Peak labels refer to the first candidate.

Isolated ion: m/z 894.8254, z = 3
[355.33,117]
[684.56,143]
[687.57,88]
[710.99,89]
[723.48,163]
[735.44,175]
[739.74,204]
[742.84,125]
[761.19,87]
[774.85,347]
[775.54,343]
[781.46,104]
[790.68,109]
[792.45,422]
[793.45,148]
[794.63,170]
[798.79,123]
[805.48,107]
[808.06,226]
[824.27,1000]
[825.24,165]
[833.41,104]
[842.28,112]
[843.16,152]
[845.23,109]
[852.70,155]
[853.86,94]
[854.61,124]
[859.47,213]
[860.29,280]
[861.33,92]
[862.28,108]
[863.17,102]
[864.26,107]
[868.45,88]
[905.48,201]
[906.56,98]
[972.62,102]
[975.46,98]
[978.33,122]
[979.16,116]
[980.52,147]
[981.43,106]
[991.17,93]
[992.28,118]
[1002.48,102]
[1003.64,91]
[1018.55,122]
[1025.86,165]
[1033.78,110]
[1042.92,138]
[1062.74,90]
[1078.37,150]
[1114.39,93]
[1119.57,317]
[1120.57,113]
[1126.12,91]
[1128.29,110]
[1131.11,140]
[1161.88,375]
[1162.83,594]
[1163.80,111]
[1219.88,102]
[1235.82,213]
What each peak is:
355.33,y3
735.44,y6
775.54,y21^3
792.45,y7
793.45,y7 isotope
824.27,y22^3
833.41,b15^2 or b23^3
852.70,y15^2
905.48,y8
906.56,y8 isotope
978.33,y17^2
1018.55,y9
1078.37,y19^2
1119.57,y10
1120.57,y10 isotope
1161.88,y21^2
1235.82,y22^2
Rank 1: VIFPAAEDK[Label:13C(6)15N(2)]DQDLITIIGK[Label:13C(6)15N(2)]EDAVR[Label:13C(6)15N(4)] - 0.99
PTMs: a heavy SILAC label on K9, a heavy SILAC label on K19 and a heavy SILAC label on R24
Formula: C100[13C]18H194N22[15N]8O39
Calculated monoisotopic mass: 2681.4486 Da
Precursor mass error: +2.1 ppm
Bonds covered: 11 of 23
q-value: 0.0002
Protein match: Vigilin (HDLBP, Q00341)
Residues: 761-784
Species: Homo sapiens
Observed mass: 2681.454 Da

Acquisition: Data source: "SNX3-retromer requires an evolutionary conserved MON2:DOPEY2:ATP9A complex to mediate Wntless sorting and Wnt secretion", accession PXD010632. Sampled organism(s): Homo sapiens. Sample conditions: strain: RPE-1; material: cell lysate; extract: GFP nanotrap immunoprecipitation; silac channels: GFP (light), GFP-SNX3 (medium), GFP-SNX12 (heavy). Proteolysis: trypsin. The peptide ions were fragmented by CID; the mass spectrometer was LTQ Orbitrap Velos. MS2 resolution: low (0.5 m/z tolerance).